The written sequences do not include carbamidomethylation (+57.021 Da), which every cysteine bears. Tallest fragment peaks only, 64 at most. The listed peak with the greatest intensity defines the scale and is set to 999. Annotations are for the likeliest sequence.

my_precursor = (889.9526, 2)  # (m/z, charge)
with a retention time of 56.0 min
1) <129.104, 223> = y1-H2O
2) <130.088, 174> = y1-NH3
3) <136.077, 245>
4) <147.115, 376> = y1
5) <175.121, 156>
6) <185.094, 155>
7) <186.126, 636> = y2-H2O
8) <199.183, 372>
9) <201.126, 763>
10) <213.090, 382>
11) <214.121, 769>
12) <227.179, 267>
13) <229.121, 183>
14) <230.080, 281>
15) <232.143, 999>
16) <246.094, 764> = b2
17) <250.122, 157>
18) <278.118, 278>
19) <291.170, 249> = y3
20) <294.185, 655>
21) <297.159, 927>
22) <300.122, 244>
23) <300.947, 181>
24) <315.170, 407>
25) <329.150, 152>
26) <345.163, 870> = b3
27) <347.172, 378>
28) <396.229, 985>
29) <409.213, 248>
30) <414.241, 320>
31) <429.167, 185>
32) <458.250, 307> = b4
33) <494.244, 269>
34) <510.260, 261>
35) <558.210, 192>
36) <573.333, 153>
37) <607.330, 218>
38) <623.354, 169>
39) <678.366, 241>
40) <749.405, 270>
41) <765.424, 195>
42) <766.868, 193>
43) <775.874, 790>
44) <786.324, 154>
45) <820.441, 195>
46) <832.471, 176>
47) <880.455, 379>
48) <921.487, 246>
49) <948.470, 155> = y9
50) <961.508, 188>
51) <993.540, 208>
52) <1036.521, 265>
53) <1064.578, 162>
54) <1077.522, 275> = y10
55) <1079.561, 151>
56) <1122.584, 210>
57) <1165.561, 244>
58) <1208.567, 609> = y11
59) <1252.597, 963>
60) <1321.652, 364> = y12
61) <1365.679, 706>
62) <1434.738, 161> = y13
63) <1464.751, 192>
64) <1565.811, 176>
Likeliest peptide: MNVLLMEEQTDALSGK (0.99)
Mods: none | Error: +17.8 ppm | Matched intensity: 23% | Backbone bonds with an ion: 8 of 15 | Precursor neutral mass: 1777.891 Da | Order not fixed by the main ion series: M1-N2, E8-L13, S14-G15

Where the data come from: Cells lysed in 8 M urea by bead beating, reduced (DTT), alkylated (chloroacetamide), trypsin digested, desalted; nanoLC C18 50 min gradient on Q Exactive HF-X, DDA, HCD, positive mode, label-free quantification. Experimental condition: material: bacterial cells; medium: meat simulation medium; time: exponential growth phase. The protease used was trypsin. MS instrument: Q Exactive HF-X | fragmentation: HCD.